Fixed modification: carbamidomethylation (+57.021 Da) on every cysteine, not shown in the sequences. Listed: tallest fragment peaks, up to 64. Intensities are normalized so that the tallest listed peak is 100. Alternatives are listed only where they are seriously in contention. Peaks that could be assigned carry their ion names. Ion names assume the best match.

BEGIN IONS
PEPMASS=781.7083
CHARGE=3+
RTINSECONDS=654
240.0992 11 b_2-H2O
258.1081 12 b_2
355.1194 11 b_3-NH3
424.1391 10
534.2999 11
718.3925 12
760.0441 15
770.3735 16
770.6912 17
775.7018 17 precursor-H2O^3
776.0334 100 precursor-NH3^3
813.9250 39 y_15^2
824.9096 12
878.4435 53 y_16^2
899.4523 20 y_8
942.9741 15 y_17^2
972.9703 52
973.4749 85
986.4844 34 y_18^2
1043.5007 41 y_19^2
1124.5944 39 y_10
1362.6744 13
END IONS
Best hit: QENSEESASEKPKPVQNNAEK
Match confidence: 90%
Mods: none | Chemical formula: C95H155N29O40 | Intensity explained: 62% | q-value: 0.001 | Protein: RRM domain-containing protein (A0A7M7H1Y0) | Residues: 81-101 | Taxon: Nasonia vitripennis

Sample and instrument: Species of origin: Nasonia vitripennis. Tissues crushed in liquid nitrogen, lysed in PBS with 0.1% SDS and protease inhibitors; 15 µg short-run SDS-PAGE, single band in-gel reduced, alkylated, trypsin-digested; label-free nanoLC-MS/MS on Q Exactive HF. Peptides were produced with trypsin as the protease. The instrument used was Q Exactive HF.